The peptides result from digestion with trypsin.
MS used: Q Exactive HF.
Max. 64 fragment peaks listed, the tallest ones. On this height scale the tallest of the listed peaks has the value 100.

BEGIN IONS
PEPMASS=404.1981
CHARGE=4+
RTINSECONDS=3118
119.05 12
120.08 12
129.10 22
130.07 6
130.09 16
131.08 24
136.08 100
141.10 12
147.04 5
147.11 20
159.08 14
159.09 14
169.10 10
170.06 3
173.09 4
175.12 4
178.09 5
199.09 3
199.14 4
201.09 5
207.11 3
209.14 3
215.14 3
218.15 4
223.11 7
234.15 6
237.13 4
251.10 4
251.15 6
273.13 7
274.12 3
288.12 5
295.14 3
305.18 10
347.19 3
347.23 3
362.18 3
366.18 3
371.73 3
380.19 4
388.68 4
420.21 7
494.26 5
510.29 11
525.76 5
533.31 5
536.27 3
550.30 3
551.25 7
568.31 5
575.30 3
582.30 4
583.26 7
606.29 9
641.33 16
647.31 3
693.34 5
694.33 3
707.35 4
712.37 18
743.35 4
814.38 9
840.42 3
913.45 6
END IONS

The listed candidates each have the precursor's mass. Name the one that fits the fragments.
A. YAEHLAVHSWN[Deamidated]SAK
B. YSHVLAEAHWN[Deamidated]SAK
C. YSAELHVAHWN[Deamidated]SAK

(C)

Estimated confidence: 0.99
Marked peaks: 129.10 y1-H2O; 130.09 y1-NH3; 131.08 internal SA-CO; 136.08 immonium Y; 147.11 y1; 159.08 internal SA; 159.09 immonium W; 173.09 internal AE-CO; 201.09 internal AE; 209.14 internal HV-CO; 218.15 y2; 223.11 a2; 237.13 internal HV; 251.10 b2; 251.15 internal LH; 288.12 internal SAE; 305.18 y3; 362.18 internal ELH-H2O; 380.19 internal ELH; 420.21 y4; 525.76 y9^2+; 582.30 y10^2+; 606.29 y5; 743.35 y6; 814.38 y7; 913.45 y8